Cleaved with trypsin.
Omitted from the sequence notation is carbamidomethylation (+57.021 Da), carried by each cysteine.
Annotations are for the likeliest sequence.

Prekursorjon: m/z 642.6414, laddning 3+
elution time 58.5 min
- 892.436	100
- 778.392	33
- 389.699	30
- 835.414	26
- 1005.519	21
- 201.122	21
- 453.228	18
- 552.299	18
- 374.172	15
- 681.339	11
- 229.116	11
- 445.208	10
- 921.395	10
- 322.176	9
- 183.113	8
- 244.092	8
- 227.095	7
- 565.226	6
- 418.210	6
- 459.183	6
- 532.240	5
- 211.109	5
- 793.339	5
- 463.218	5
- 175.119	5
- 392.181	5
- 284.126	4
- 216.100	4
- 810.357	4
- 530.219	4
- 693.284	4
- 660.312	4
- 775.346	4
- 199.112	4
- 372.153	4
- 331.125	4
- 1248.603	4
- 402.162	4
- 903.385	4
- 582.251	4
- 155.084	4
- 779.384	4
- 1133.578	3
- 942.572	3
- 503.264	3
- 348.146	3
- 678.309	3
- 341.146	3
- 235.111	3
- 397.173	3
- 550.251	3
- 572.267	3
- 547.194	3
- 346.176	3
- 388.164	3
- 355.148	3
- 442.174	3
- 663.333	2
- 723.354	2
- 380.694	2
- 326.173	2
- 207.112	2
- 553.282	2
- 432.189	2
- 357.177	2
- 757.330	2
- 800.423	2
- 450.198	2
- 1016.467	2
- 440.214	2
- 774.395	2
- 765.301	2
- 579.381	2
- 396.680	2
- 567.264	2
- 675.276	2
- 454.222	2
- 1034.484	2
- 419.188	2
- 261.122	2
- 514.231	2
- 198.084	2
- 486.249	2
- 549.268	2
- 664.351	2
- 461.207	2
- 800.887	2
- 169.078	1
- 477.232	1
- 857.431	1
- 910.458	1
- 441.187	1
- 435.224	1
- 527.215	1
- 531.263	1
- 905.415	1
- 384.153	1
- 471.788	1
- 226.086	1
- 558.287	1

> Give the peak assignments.
  175.119 y_1 +R
  453.228 y_3 +MF
  552.299 y_4 +V
  681.339 y_5 +E
  778.392 y_6 +P
  389.699 y_6++
  835.414 y_7 +G
  418.210 y_7++
  892.436 y_8 +G
  1005.519 y_9 +L
  503.264 y_9++
  1133.578 y_10 +Q
  1248.603 y_11 +D
  229.116 b_2 +EV
  392.181 b_3 +Y
  463.218 b_4 +A
  550.251 b_5 +S
  678.309 b_6 +Q
  793.339 b_7 +D
  921.395 b_8 +Q
  1034.484 b_9 +L
  663.333 y_5-H2O
  380.694 y_6-H2O++
  558.287 y_10-H2O++
  211.109 b_2-H2O
  374.172 b_3-H2O
  445.208 b_4-H2O
  532.240 b_5-H2O
  903.385 b_8-H2O
  1016.467 b_9-H2O
  201.122 a_2
  435.224 a_4
  216.100 int(SQ)
  244.092 int(QD)
  284.126 int(GPE)
  326.173 int(PEV)
  331.125 int(SQD)
  341.146 int(GGPE)
  357.177 int(DQL)
  372.153 int(QDQ)
  402.162 int(ASQD)
  450.198 int(YASQ)
  459.183 int(SQDQ)

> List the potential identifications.
* EVYASQDQLGGPEVMFR | confident

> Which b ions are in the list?
b2, b3, b4, b5, b6, b7, b8 and b9.

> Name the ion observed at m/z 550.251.
m/z 550.251 represents b_5, namely the first 5 residues (EVYAS), charge 1+.

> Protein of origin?
Acetyl-CoA carboxylase ACC1 (ACC1, S8FE00), residues 2155 to 2171.

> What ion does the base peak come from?
Identity of m/z 892.436: y_8 - the last 8 residues (GGPEVMFR), charge 1+.